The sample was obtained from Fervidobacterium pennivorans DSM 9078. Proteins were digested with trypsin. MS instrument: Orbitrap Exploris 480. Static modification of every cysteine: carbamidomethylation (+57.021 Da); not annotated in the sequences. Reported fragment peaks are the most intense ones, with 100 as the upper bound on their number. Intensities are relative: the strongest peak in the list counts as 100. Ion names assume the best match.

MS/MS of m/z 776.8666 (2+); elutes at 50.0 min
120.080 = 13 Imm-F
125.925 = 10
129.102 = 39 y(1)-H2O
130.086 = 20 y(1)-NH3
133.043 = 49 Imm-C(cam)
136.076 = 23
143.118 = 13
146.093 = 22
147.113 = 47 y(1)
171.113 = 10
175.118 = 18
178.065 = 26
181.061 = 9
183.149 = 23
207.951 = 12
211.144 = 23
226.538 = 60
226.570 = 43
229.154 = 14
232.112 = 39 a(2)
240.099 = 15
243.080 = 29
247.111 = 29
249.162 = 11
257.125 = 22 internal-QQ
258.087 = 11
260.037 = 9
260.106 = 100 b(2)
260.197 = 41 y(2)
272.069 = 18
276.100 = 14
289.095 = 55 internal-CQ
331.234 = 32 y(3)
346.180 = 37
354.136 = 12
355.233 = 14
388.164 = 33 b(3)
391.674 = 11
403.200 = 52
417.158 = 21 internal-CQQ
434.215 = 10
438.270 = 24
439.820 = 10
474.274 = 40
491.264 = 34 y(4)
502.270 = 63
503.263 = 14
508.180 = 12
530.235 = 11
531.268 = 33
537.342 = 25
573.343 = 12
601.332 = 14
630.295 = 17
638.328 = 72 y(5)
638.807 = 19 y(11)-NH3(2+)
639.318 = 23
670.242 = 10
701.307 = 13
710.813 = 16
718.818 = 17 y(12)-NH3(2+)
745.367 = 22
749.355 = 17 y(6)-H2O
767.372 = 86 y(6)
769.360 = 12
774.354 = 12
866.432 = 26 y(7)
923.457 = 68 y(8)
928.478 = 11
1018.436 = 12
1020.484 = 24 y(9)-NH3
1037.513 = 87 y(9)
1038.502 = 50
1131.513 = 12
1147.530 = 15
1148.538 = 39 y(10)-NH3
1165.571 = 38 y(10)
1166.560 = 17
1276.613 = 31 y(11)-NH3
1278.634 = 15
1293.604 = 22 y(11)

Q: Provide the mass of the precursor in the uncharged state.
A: That works out to 1551.719 Da: (m/z − 1.00728) × 2.

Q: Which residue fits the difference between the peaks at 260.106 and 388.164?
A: The difference is 128.058, which corresponds to glutamine (Q), residue mass 128.059.

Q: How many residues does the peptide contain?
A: The peptide has 13 residues.

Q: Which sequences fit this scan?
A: VCQQNGVEFCALK [0.99]

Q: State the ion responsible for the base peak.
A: The peak at m/z 260.106 is b(2): the first 2 residues (VC), charge 1+.